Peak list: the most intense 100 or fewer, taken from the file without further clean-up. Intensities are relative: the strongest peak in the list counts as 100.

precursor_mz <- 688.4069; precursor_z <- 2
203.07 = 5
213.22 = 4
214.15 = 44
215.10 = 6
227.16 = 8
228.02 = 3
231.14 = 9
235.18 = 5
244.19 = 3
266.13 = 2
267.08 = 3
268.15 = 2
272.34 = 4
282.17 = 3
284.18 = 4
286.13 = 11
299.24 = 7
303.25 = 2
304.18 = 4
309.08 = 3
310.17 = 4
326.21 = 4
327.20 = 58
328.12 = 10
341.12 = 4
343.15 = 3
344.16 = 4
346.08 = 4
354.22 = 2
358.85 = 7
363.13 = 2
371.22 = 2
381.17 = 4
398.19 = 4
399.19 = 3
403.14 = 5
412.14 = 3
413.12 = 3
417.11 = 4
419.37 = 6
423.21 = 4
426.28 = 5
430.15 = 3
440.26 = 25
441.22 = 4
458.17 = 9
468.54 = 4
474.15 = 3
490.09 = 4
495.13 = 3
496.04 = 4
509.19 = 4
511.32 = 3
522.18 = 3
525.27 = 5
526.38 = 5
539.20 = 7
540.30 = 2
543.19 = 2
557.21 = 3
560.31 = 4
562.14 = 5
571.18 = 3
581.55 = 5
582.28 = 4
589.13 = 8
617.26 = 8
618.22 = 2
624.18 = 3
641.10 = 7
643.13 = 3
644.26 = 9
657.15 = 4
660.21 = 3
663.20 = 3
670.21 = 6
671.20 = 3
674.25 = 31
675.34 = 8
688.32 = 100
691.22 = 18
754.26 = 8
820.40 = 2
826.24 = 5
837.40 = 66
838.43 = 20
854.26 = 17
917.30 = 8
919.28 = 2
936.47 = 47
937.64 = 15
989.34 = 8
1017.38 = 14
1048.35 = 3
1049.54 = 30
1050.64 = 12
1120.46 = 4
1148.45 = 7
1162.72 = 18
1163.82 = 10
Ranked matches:
1) NVLLVYGGGSIKR, high, 99%
Modified residues: none
Chemical formula: C62H106N18O17
Precursor mass error: +0.7 ppm
Explained intensity: 50%
Bonds covered: 8 of 12
Precursor neutral mass: 1374.799 Da
Residues the ladder does not order: N1-V2, G9-I11, K12-R13
Interpreted peaks: y2 = 303.25 | y5 = 560.31 | y6 = 617.26 | y7 = 674.25 | y8 = 837.40 | y8++ = 419.37 | y9 = 936.47 | y10 = 1049.54 | y10++ = 525.27 | y11 = 1162.72 | b2 = 214.15 | b3 = 327.20 | b4 = 440.26 | b5 = 539.20 | y2-NH3 = 286.13 | y8-NH3 = 820.40 | b3-NH3 = 310.17 | b4-NH3 = 423.21 | a3 = 299.24 | a5 = 511.32 | b4 isotope = 441.22 | b5 isotope = 540.30 | y6 isotope = 618.22 | y7 isotope = 675.34 | y8 isotope = 838.43 | y9 isotope = 937.64 | y10 isotope = 1050.64 | y11 isotope = 1163.82

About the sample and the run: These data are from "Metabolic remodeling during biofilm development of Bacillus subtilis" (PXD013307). The sample was sourced from Bacillus subtilis subsp. subtilis NCIB 3610 = ATCC 6051 = DSM 10. Proteins were cut into peptides with trypsin. Fragmentation by HCD. Expect fragment mass errors of up to 0.5 m/z.